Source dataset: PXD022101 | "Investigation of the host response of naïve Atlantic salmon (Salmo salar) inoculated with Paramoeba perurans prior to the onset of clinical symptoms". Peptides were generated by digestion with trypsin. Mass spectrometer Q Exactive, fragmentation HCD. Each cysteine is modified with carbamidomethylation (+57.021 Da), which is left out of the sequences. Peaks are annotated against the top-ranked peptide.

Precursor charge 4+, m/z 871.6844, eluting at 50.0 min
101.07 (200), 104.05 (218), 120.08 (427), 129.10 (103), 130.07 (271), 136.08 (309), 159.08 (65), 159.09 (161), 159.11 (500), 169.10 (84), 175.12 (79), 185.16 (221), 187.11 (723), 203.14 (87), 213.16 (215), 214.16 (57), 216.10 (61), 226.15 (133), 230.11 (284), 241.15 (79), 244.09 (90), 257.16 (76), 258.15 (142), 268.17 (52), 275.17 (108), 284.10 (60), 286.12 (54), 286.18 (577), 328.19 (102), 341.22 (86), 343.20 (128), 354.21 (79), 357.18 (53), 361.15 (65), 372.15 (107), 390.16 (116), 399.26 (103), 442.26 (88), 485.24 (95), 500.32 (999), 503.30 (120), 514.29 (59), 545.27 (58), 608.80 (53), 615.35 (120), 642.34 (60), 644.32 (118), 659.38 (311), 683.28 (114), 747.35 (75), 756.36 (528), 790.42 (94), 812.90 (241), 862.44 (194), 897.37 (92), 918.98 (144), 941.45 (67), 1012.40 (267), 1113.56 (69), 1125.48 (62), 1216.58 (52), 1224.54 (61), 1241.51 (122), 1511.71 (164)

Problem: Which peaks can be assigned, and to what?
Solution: 275.17 y2; 500.32 y4; 615.35 y5; 1113.56 y9; 1511.71 y13; 756.36 y13++; 812.90 y14++; 862.44 y15++; 918.98 y16++; 187.11 b2; 286.18 b3; 399.26 b4; 514.29 b5; 642.34 b6; 129.10 y1-H2O; 257.16 y2-H2O; 258.15 y2-NH3; 357.18 y6-NH3++; 747.35 y13-H2O++; 169.10 b2-H2O; 268.17 b3-H2O; 159.11 a2; 185.16 int. VL-CO; 213.16 int. VL; 216.10 int. DQ-CO; 226.15 int. PK; 230.11 int. TQ; 244.09 int. DQ; 328.19 int. VLD; 341.22 int. QLV; 343.20 int. TQL; 354.21 int. PKQ; 361.15 int. MTQ; 442.26 int. TQLV; 683.28 int. PEGDHF; 101.07 Q immonium; 104.05 M immonium; 120.08 F immonium

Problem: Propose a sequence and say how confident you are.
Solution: SVVLDQANNFQAMTQLVIPEGDHFVDDPKQK
Confidence: high

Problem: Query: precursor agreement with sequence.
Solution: The computed m/z is 871.6858; the error is therefore -1.6 ppm.

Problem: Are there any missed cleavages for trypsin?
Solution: The peptide has 1, after K29.

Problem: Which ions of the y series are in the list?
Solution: y2, y4, y5, y9, y13, y14, y15 and y16.

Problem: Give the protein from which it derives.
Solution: Complement C3 (LOC106595495, A0A1S3QRL5), residues 76 to 106 (other genes whose proteins hold it: 2).